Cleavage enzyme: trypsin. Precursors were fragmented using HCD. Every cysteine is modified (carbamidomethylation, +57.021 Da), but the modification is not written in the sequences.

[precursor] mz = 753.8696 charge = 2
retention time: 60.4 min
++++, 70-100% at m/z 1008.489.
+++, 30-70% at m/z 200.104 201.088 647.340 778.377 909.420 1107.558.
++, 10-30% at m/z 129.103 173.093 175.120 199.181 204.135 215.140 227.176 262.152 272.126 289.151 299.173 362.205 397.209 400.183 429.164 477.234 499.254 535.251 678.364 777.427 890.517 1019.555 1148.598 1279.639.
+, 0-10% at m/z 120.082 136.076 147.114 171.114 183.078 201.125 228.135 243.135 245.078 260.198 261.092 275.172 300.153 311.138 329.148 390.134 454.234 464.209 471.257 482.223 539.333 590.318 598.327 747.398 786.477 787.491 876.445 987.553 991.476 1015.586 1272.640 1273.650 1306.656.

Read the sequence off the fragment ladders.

A precursor at m/z 753.8696 with charge 2+ means a neutral mass of 1505.725 Da.

The y ions, taken from the C-terminus, build up from water plus a proton (19.018):
y1 147.114: +128.096 = K
y2 204.135: +57.021 = G
y3 275.172: +71.037 = A
y4 362.205: +87.033 = S
y5 477.234: +115.029 = D
y6 590.318: +113.084 = L/I
y7 647.340: +57.022 = G
y8 778.377: +131.037 = M
y9 909.420: +131.043 = M
y10 1008.489: +99.069 = V
y11 1107.558: +99.069 = V
y13 1306.656: +199.098 = a gap (could be A + Q, in either order)
From the final y ion to the whole peptide (MH+): 200.08 = a gap (could be A + E, in either order)

With a proton (1.007) as the starting point, the b ladder from the N-terminus reads:
b2 201.088: +200.081 = a gap (could be A + E, in either order)
b3 272.126: +71.038 = A
b4 400.183: +128.057 = Q
b5 499.254: +99.071 = V
b6 598.327: +99.073 = V

These singly charged ions give only part of the sequence: [200.081]AQVVMMGLDSAGK. Each L may be isoleucine.

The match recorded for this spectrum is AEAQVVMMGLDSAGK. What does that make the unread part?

Gap 200.081 -> AE (200.080)
Its calculated mass is 1505.722 Da, and the precursor gives 1505.725.

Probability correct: 0.99
Identified fragments: y10 (1008.489), y9 (909.420), b2 (201.088), y7 (647.340), y8 (778.377), y11 (1107.558), AQ internal (200.104), b4 (400.183), y4 (362.205), b3 (272.126), b5 (499.254), a2 (173.093), AQV internal (299.173), y5 (477.234), y1-H2O (129.103), y2 (204.135), a5 (471.257), EAQ-H2O internal (311.138), y6 (590.318), y1 (147.114), EAQ internal (329.148), QV internal (228.135), b6 (598.327), b2-H2O (183.078), b5-NH3 (482.223), y3 (275.172), GL internal (171.114), y13 (1306.656)